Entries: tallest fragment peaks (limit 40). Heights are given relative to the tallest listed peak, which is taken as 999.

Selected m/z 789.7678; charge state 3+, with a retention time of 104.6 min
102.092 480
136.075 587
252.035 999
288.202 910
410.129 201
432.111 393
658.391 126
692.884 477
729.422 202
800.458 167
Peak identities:
y2 +IR	288.202
y6	658.391
y7 +A	729.422
y8 +A	800.458
y13 2+	692.884
imm Y	136.075
ID: IIESGAIGLEPPLNYAALAADIR
Conf.: tentative
Observed mass: 2366.282 Da

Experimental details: Protease for the digest: trypsin. MS/MS on orbitrap, fragmentation by HCD.